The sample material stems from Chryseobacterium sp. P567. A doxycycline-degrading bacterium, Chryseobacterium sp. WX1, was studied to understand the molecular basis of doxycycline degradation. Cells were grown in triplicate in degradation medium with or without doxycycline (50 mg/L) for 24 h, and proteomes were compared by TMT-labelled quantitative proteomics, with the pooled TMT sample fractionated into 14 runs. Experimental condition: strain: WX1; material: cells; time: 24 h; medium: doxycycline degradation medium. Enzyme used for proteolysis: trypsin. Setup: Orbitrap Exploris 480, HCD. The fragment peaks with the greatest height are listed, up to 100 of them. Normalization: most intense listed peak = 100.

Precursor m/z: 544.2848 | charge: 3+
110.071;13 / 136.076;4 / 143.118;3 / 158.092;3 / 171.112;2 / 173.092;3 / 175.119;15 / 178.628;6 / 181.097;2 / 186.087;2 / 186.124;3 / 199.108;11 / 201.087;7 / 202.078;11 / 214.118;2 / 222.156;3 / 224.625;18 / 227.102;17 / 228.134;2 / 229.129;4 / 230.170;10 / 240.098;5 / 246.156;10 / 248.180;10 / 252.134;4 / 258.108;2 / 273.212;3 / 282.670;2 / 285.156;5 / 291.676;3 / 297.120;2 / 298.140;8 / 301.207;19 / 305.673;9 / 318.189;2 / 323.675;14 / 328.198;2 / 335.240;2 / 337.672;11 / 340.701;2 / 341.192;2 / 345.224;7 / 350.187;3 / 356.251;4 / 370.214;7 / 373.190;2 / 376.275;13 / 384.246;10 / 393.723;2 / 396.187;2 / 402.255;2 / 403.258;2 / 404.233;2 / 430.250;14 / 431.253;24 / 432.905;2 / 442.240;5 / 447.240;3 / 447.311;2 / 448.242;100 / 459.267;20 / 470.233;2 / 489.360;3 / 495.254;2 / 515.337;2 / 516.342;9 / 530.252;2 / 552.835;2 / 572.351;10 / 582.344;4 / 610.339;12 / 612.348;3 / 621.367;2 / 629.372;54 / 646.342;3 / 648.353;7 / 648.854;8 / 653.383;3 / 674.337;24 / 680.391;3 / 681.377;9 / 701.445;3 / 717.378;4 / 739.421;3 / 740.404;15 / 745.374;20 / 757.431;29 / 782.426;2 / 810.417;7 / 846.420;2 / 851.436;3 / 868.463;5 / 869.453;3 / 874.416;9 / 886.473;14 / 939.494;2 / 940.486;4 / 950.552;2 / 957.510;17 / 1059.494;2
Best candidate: (tmt)-AM(ox)PEAEQGLNVAR (99%)
Modified residues: a TMT 6/10/11-plex tag on the N-terminus and oxidation on M2
Theoretical neutral mass: 1629.8347 Da
Mass error: -1.3 ppm
Cleavages seen: 11 of 12
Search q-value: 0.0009
Specificity: one end was not made by the enzyme
Peak labels:
mz,ion
175.119,y1+
246.156,y2+
345.224,y3+
459.267,y4+
572.351,y5+
629.372,y6+
757.431,y7+
886.473,y8+
957.510,y9+
301.207,b1+
448.242,b2+
674.337,b4+
745.374,b5+
874.416,b6+
1059.494,b8+
158.092,y1-NH3+
229.129,y2-NH3+
328.198,y3-NH3+
442.240,y4-NH3+
612.348,y6-NH3+
740.404,y7-NH3+
868.463,y8-H2O+
869.453,y8-NH3+
939.494,y9-H2O+
940.486,y9-NH3+
384.246,b2-CH4SO+
610.339,b4-CH4SO+
681.377,b5-CH4SO+
810.417,b6-CH4SO+
273.212,a1+
646.342,a4+
717.378,a5+
846.420,a6+
143.118,internal GL-CO
171.112,internal GL
173.092,internal EA-CO
186.087,internal QG
186.124,internal NV-CO
199.108,internal PE-CO
201.087,internal EA
214.118,internal NV
227.102,internal PE
228.134,internal LN
240.098,internal EQ-H2O
258.108,internal EQ
285.156,internal GLN
298.140,internal PEA
230.170,intact tag